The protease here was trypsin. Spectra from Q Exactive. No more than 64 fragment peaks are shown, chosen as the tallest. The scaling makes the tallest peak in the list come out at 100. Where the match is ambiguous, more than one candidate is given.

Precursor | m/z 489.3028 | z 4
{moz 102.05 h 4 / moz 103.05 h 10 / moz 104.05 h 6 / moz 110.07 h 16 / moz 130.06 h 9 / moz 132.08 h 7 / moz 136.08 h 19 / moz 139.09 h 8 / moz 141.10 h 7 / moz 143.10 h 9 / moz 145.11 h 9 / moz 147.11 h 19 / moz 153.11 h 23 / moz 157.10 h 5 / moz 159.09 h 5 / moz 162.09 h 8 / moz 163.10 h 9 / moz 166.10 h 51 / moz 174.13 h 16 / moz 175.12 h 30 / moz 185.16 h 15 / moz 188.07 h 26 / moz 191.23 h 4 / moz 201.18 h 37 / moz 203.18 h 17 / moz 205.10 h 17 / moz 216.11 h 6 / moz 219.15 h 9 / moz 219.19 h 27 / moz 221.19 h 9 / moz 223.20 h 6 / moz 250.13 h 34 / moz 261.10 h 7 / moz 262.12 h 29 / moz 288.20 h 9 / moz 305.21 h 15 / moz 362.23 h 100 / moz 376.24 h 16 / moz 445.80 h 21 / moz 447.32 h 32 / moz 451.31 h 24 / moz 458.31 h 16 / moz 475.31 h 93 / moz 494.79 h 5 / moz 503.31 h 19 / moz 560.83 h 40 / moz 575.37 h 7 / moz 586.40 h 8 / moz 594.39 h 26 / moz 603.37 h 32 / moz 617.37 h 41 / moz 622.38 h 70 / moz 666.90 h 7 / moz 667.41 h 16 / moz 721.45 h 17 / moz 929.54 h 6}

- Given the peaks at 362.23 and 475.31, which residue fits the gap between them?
  The two peaks differ by 113.08; this matches leucine or isoleucine (L/I), residue mass 113.08.

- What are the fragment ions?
  175.12 (y(1)) | 288.20 (y(2)) | 305.21 (whole tag) | 362.23 (b(1)) | 445.80 (y(5)^2+) | 447.32 (a(2)) | 458.31 (y(4)) | 475.31 (b(2)) | 503.31 (y(6)^2+) | 560.83 (y(7)^2+) | 594.39 (a(3)) | 617.37 (y(8)^2+) | 622.38 (b(3)) | 666.90 (y(9)^2+) | 721.45 (b(4))

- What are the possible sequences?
  [iTRAQ8plex]-GLFVIDDK[iTRAQ8plex]GILR (prob. 0.99)